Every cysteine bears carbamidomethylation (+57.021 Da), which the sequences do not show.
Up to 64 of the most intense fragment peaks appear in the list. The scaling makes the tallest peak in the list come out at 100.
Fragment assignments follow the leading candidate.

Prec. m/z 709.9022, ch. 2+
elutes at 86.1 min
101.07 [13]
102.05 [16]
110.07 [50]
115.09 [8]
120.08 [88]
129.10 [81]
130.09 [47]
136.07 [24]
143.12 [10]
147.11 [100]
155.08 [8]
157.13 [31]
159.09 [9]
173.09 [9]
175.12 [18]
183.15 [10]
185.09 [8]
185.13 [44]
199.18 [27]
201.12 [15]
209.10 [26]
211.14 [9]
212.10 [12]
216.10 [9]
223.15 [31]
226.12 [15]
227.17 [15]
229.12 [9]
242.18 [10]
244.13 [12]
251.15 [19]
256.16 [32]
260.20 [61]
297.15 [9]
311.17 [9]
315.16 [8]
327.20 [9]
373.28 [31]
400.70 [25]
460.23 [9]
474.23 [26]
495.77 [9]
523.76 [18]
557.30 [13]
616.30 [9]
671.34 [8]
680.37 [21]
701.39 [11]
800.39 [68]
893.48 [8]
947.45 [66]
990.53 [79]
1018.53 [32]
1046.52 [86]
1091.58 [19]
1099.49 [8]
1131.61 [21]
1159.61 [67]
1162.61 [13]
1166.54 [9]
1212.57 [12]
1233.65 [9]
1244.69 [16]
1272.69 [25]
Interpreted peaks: immonium E = 102.05, immonium F = 120.08, y1-H2O = 129.10, y1-NH3 = 130.09, y1 = 147.11, int(AT-H2O) = 155.08, int(AT) = 173.09, int(LL-CO) = 199.18, int(TV) = 201.12, int(LL) = 227.17, int(VE) = 229.12, y2-H2O = 242.18, y2 = 260.20, y3 = 373.28, b7^2+ = 400.70, b8^2+ = 474.23, b9^2+ = 523.76, b5 = 557.30, b6 = 671.34, p-NH3^2+ = 701.39, b7 = 800.39, b8 = 947.45, a9 = 1018.53, b9 = 1046.52, a10 = 1131.61, b10 = 1159.61, y11-H2O = 1244.69, b11 = 1272.69
Ranking:
  RATVENEFVLLK (prob. 0.99)
Modified residues: none
Elemental formula: C64H107N17O19
Error: -2.2 ppm
Explained intensity: 61%
Species: Sparus aurata
Measured neutral mass: 1417.790 Da

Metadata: The analysed material came from Sparus aurata. Experimental condition: material: skin mucus; treatment: hypoxia. Enzymatic digestion was performed using trypsin. The data come from Q Exactive.